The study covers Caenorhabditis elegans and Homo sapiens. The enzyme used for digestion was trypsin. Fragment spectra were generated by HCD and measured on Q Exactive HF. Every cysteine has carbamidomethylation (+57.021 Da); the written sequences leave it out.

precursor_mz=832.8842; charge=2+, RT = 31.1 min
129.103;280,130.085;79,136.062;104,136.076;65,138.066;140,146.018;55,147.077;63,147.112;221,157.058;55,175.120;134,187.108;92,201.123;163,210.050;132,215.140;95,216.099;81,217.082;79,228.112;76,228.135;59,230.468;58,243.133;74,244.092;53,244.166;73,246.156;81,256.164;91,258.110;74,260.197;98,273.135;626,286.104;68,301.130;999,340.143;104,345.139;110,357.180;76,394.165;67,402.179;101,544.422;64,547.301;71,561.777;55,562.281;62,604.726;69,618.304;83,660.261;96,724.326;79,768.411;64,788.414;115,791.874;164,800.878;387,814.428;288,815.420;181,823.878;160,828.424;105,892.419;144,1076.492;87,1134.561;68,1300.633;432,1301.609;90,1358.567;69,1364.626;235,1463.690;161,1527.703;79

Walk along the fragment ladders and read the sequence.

Neutral precursor mass: 1663.754 Da, from m/z 832.8842 at charge 2+.

Series: y; read from: C-terminus; start: water plus a proton (19.018):
y1 147.112: +128.094 = K
y2 244.166: +97.054 = P
y4 547.301: +303.135 = a gap consistent with M(+15.99) + R
y(n) 892.419: +345.118 = a stretch of undetermined residues
y(n) 1134.561: +242.142 = a gap consistent with E + L/I, or K + N
y(n) 1527.703: +393.142 = a stretch of undetermined residues
From the final y ion to the whole peptide (MH+): 137.06 = H

b-ion series, N-terminus onward, starting at 1.007 (a proton):
b2 301.130: +300.123 = a gap consistent with H + Y, or N + W
b3 402.179: +101.049 = T
b5 660.261: +258.082 = perhaps E + E

Joining the ladders at b 301.130 and y 1527.703: 163.06 = Y
Joining the ladders at b 402.179 and y 1134.561: 129.03 = E
Joining the ladders at b 660.261 and y 1134.561: 129.05 = E
Joining the ladders at b 660.261 and y 892.419: 113.09 = L/I

Partial sequence: HYTEEL[345.118][303.135]PK. Leu and Ile weigh the same, so both are written L.

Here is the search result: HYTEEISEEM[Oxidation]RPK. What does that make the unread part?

- SEE: calculated 345.117, observed 345.118
- M[Oxidation]R: calculated 303.137, observed 303.135
The whole peptide comes to 1663.751 Da, against 1663.754 measured.

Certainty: very strong, 99%
Matched peaks:
ion	m/z
b2+	301.130
a2+	273.135
y11-CH4SO+	1300.633
y1-H2O+	129.103
y11+	1364.626
y1+	147.112
p-H2O++	823.878
y7+	892.419
y7-CH4SO+	828.424
b3+	402.179
b5+	660.261
y12+	1527.703
y1-NH3+	130.085
y2+	244.166
y4+	547.301
y9+	1134.561
imm Y	136.076